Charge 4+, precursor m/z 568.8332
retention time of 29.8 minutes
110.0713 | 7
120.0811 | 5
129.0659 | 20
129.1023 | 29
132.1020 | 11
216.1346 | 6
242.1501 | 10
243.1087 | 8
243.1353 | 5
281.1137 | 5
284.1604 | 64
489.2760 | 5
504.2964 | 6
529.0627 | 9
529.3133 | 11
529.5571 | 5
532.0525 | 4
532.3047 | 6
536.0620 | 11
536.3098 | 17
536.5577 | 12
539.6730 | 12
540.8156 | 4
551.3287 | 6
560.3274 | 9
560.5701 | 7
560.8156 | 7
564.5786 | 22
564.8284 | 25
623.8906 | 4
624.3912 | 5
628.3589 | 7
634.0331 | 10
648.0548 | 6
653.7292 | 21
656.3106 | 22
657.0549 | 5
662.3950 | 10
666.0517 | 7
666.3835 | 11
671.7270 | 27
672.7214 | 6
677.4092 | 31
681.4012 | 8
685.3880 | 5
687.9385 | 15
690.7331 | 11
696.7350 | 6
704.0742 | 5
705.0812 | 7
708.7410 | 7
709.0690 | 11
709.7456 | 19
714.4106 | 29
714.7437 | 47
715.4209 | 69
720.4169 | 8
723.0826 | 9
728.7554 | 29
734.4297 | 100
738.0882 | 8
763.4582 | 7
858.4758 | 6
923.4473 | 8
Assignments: 734.4297 is y19(3+), 715.4209 is y18(3+), 714.7437 is b19(3+) 13C, 677.4092 is y17(3+), 714.4106 is b19(3+), 671.7270 is b18(3+), 564.8284 is prec-NH3(4+) 13C, 564.5786 is prec-NH3(4+), 656.3106 is b7, 653.7292 is y16(3+), 129.0659 is b2, 536.3098 is b15(3+), 687.9385 is y11(2+), 539.6730 is y13(3+), 132.1020 is y1, 634.0331 is b17(3+), 242.1501 is y2-H2O, 243.1087 is b3, 110.0713 is imm(H), 763.4582 is y6, 624.3912 is y10(2+) 13C, 243.1353 is y2-NH3, 623.8906 is y10(2+)
Interpretation: AGNAARDNKKTRIIPRHLQL
Assignment confidence: secure
Modifications: none | Elemental formula: C97H170N36O27 | Monoisotopic mass: 2271.3036 Da | Error: +0.0 ppm | Share of listed intensity explained: 56% | Cleavages seen: 12 of 19 | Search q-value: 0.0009 | Residues the ladder does not order: A5-D7, N8-K9, T11-I14, R16-H17

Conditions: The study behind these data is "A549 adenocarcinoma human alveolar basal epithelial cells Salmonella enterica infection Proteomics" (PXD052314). The study's record names Escherichia coli and Homo sapiens. Recorded for this sample: strain: A549; material: cells. The experiment did not involve protease digestion of the sample. Measured on Orbitrap Exploris 480 (HCD).